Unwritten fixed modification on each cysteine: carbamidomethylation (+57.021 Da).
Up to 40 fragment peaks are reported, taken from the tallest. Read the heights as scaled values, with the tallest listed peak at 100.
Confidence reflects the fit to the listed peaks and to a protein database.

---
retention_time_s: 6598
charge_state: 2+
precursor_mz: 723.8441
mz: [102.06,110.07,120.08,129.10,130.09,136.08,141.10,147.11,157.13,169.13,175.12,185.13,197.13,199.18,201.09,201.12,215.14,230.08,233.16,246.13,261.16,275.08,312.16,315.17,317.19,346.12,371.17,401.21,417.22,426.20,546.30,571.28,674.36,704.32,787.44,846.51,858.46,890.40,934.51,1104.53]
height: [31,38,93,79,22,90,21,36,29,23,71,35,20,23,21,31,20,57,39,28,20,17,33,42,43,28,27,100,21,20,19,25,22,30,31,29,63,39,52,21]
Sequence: DNLTLWTSDPER
Match confidence: 99%
Runners-up: -
Monoisotopic mass: 1445.6787 Da | Precursor mass error: -3.5 ppm | Bonds covered: 6 of 11 | Source protein: 14-3-3 epsilon (Q9U491) | Residues: 226-237 | Organism: Schistosoma mansoni | Order not fixed by the main ion series: D1-N2, T4-L5, T7-D9, P10-E11
Fragment ions: 175.12 y1 +R, 401.21 y3 +PE, 704.32 y6 +TSD, 890.40 y7 +W, 1104.53 y9 +TL, 230.08 b2 +DN, 426.20 b4-H2O, 315.17 a3, 102.06 imm(E)

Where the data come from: The specimen is from Schistosoma mansoni. The enzyme used for digestion was trypsin.